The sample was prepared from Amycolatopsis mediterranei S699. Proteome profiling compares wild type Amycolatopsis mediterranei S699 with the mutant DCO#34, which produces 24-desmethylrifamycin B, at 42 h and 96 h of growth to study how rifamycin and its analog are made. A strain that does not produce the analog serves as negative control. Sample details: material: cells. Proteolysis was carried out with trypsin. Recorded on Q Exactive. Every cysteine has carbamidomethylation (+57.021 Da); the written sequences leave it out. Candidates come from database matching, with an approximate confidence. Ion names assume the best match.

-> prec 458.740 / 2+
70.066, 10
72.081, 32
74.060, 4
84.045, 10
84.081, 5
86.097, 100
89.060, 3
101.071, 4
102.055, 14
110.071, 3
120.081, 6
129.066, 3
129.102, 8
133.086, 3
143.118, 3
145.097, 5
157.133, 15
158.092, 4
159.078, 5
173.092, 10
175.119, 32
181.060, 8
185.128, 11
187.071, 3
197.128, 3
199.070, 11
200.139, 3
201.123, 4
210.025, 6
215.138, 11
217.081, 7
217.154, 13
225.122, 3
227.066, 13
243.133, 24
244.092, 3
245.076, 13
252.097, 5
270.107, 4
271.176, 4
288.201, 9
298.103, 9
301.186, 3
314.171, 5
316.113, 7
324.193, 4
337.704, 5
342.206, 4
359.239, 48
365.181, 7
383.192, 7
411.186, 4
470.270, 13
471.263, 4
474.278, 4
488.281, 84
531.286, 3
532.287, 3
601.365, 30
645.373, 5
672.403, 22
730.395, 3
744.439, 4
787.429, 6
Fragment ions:
175.12 → y1 +R
288.20 → y2 +I
359.24 → y3 +A
488.28 → y4 +E
601.37 → y5 +L
301.19 → y5++
672.40 → y6 +A
787.43 → y7 +D
245.08 → b2 +ED
316.11 → b3 +A
158.09 → y1-NH3
271.18 → y2-NH3
470.27 → y4-H2O
227.07 → b2-H2O
298.10 → b3-H2O
411.19 → b4-H2O
102.06 → a1
217.08 → a2
157.13 → internal-AL-CO
159.08 → internal-DA-CO
185.13 → internal-AL
187.07 → internal-DA
215.14 → internal-LE-CO
225.12 → internal-LE-H2O
243.13 → internal-LE
314.17 → internal-ALE
84.05 → imm E-H2O
86.10 → imm L/I
Ranked matches:
- EDALEAIR (confidence 0.99)
Modifications: none
Intensity explained: 71%
Bond coverage: 7 of 7
From protein: Phosphomethylpyrimidine kinase (RAM_44000, A0A9R0P6R9)
Protein's organism: Amycolatopsis mediterranei
Measured neutral mass: 915.465 Da